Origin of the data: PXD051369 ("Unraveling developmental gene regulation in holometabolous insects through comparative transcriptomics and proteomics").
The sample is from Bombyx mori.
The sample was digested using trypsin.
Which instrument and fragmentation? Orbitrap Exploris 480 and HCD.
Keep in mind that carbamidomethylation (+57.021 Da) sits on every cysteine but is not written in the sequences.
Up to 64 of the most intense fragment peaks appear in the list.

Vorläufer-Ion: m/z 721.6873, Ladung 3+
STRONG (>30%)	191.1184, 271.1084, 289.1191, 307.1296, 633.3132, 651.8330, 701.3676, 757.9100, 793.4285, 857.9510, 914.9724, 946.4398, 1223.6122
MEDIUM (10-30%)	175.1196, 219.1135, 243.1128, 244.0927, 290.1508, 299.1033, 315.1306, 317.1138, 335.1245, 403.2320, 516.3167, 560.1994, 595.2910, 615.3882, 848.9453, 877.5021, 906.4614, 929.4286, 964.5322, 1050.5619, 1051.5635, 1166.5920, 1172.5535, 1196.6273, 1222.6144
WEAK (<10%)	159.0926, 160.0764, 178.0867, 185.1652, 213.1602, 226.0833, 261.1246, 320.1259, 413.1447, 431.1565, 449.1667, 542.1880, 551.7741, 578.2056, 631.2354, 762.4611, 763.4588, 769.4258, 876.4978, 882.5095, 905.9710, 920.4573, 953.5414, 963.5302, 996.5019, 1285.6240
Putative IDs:
1. [Acetyl]-EYNEALVLSRPTDTWGNR (medium, 75%)
2. something unlisted (very low, 25%)
Matched peaks:
* 175.1196 = y1 +R
* 633.3132 = y5
* 946.4398 = y8 +PTD
* 551.7741 = y9 2+ +R
* 595.2910 = y10 2+ +S
* 651.8330 = y11 2+ +L
* 701.3676 = y12 2+ +V
* 757.9100 = y13 2+ +L
* 793.4285 = y14 2+ +A
* 857.9510 = y15 2+ +E
* 914.9724 = y16 2+ +N
* 996.5019 = y17 2+ +Y
* 335.1245 = b2 +[Acetyl]-EY
* 449.1667 = b3 +N
* 578.2056 = b4 +E
* 1172.5535 = y10-NH3
* 1285.6240 = y11-NH3
* 848.9453 = y15-H2O 2+
* 905.9710 = y16-H2O 2+
* 906.4614 = y16-NH3 2+
* 317.1138 = b2-H2O
* 431.1565 = b3-H2O
* 560.1994 = b4-H2O
* 631.2354 = b5-H2O
* 307.1296 = a2
* 185.1652 = LV-CO internal
* 213.1602 = LV internal
* 226.0833 = NE-H2O internal
* 244.0927 = NE internal
* 315.1306 = NEA internal
* 159.0926 = Imm-W